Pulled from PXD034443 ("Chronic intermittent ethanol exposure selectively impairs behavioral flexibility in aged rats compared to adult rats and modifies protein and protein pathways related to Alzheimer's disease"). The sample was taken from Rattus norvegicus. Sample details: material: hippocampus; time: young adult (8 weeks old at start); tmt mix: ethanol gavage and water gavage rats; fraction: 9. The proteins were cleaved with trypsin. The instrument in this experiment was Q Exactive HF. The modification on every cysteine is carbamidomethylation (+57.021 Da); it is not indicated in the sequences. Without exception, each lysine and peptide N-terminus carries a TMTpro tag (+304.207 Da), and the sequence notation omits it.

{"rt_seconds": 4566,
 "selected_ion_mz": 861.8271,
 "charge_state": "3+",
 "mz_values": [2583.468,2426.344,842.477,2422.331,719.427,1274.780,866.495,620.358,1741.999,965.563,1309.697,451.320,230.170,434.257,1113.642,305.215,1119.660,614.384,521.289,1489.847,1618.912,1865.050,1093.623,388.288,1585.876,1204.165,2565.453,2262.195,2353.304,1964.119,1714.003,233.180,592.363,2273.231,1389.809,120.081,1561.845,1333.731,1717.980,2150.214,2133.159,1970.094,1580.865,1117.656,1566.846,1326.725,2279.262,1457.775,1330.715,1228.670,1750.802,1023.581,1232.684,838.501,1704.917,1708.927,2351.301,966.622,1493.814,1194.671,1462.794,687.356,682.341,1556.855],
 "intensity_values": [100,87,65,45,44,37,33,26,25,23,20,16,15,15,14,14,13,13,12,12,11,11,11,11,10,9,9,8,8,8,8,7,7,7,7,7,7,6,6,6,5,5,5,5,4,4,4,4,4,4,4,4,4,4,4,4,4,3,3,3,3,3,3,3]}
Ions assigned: 451.320 y1, 614.384 y2, 842.477 y4, 1274.780 y5, 1389.809 y6, 1618.912 y8, 1717.980 y9, 1865.050 y10, 1964.119 y11, 2150.214 y13, 434.257 b1, 521.289 b2, 620.358 b3, 719.427 b4, 866.495 b5, 965.563 b6, 1093.623 b7, 1194.671 b8, 1309.697 b9, 1741.999 b10, 1970.094 b12, 2133.159 b13, 1023.581 y12-NH3²⁺, 592.363 a3, 838.501 a5, 1714.003 a10, 2583.468 precursor, 120.081 Imm-F, 305.215 intact tag
Peptide call: ESVVFVQTDKPMYK
Estimated probability: 99%
PTMs: only the fixed ones | Molecular formula: C100[13C]21H194N20[15N]6O32S | Precursor error: -0.2 ppm | Explained intensity: 62% | Bonds covered: 12 of 13 | Measured neutral mass: 2582.459 Da | Residues the ladder does not order: P11-M12